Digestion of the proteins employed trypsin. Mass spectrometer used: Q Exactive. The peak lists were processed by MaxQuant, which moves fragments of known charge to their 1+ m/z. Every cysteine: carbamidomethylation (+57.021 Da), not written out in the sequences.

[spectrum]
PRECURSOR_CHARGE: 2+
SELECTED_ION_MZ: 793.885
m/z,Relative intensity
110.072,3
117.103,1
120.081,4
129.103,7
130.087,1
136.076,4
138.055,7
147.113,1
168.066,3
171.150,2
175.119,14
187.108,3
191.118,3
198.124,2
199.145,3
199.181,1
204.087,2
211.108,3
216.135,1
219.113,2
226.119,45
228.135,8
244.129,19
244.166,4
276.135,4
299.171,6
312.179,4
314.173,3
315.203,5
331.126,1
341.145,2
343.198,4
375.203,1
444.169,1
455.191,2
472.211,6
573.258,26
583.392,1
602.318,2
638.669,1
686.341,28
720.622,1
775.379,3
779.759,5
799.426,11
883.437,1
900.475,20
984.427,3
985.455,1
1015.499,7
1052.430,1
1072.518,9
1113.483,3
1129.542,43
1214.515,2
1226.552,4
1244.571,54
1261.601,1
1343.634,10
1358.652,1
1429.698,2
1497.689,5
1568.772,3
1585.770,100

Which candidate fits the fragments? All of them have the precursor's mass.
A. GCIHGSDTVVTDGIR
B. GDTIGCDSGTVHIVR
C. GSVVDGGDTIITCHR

Choose C, GSVVDGGDTIITCHR. Totals of matched b and y ions: 1 for A, 1 for B and 14 for C.

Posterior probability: 99%
Assigned peaks:
y1 175.119
y2 312.179
y3 472.211
y4 573.258
y5 686.341
y6 799.426
y7 900.475
y8 1015.499
y9 1072.518
y10 1129.542
y11 1244.571
y12 1343.634
b3 244.129
b4 343.198
y11-H2O 1226.552
b3-H2O 226.119
a3 216.135
a4 315.203
internal-VV-CO 171.150
internal-SV 187.108
internal-VV 199.145
internal-VVD 314.173
internal-GGDT 331.126
H immonium 110.072